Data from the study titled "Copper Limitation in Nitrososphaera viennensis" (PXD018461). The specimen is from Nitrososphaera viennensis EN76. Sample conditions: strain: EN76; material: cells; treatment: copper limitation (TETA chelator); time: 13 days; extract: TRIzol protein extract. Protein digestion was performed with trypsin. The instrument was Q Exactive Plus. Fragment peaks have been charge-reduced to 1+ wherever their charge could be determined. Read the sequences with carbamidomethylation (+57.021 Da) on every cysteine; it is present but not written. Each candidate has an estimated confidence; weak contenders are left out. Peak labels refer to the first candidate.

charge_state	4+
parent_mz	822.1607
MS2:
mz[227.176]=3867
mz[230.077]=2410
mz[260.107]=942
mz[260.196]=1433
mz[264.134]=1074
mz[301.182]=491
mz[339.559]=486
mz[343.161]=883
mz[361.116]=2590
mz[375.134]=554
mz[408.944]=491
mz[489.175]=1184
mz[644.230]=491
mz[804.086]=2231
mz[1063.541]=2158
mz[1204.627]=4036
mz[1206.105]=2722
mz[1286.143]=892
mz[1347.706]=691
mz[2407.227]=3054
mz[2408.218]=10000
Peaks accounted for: b2 (227.176) | int(ND) (230.077) | int(MQ) (260.107) | int(LND) (343.161) | int(NDM) (361.116) | int(DMQ) (375.134) | int(NDMQ) (489.175) | y21++ (1204.627) | y22++ (1286.143) | y21 (2408.218)
Ranked matches:
1. ILNDMQYPSVYEQNKDLEAFADRVLGTR, tentative, 60%